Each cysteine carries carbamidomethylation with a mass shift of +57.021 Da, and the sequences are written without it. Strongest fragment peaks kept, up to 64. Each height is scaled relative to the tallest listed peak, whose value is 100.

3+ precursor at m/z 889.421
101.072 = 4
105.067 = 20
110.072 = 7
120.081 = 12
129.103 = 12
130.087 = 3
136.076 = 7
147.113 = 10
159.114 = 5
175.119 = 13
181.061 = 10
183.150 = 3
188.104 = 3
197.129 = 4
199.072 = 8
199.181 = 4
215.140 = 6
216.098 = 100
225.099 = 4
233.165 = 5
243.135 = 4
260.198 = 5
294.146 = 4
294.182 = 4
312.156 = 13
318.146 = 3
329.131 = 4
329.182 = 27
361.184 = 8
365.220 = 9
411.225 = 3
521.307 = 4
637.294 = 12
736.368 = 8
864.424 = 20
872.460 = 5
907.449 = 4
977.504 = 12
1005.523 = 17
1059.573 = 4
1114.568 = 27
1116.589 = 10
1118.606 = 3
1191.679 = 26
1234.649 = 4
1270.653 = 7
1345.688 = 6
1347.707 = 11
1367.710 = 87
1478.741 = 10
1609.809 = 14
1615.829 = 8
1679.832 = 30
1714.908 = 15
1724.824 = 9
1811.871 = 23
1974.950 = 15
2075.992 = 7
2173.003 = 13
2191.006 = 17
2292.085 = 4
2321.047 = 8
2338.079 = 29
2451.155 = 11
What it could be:
#1 SQIFS[Formyl]TYSDNQPGVHIQVFEGER, 0.60
#2 SQIFST[Formyl]YSDNQPGVHIQVFEGER, 0.25
Positional isomers that this scan does not fully resolve.
Fragment assignments (top candidate): 101.072 [immonium Q] | 110.072 [immonium H] | 120.081 [immonium F] | 136.076 [immonium Y] | 175.119 [y1] | 188.104 [a2] | 199.072 [b2-NH3] | 216.098 [b2] | 312.156 [b3-NH3] | 329.182 [b3] | 361.184 [y3] | 637.294 [y5] | 736.368 [y6] | 864.424 [y7] | 977.504 [y8] | 1114.568 [y9] | 1270.653 [y11] | 1367.710 [y12] | 1478.741 [y13-NH3] | 1609.809 [y14] | 1724.824 [y15] | 1811.871 [y16] | 1974.950 [y17] | 2075.992 [y18] | 2173.003 [y19-H2O] | 2191.006 [y19] | 2321.047 [y20-NH3] | 2338.079 [y20] | 2451.155 [y21]

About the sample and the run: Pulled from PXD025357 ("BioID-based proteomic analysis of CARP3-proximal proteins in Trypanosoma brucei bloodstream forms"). The sample is from Trypanosoma brucei. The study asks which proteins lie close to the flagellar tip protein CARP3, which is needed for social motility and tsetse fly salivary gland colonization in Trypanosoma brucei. The sample: material: cells; time: bloodstream form. The peptides come from proteins digested with trypsin. Data acquired on Q Exactive. Where isotope peaks gave a fragment's charge, it was converted to its singly charged m/z.